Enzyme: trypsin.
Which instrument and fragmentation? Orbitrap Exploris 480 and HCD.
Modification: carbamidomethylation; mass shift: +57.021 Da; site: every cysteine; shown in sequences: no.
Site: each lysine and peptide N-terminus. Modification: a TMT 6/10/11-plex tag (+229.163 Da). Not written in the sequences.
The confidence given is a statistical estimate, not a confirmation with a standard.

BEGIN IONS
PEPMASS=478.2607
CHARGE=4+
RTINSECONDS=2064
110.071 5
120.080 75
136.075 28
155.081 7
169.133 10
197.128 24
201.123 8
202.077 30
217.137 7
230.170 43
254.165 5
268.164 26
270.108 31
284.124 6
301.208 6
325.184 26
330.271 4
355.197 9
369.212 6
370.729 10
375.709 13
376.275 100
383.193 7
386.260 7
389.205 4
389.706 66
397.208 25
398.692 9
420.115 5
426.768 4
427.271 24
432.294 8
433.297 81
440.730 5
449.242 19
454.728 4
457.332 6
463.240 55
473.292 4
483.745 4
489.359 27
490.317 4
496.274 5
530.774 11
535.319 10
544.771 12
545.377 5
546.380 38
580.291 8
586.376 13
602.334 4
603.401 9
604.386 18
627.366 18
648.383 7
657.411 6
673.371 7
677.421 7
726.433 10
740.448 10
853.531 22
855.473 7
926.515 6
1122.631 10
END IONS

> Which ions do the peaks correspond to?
{"376.275": "y1", "489.359": "y2", "604.386": "y3", "301.208": "b1", "535.319": "b3", "268.164": "b3^2", "325.184": "b4^2", "389.706": "b5^2", "463.240": "b6^2", "544.771": "b7^2", "580.291": "b8^2", "586.376": "y3-H2O", "454.728": "b6-NH3^2", "110.071": "H immonium", "120.080": "F immonium", "136.075": "Y immonium", "230.170": "cleaved tag"}

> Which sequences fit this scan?
  APHNEFYAFDIK | 0.99

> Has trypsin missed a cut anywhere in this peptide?
None were missed.

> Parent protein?
RNA ligase (ATP) (CRDW_34240, A0ABM8KAG8, Chryseobacterium gambrini), residues 129 to 140; the same sequence is also encoded elsewhere (other genes: 1).

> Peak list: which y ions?
y1, y2 and y3.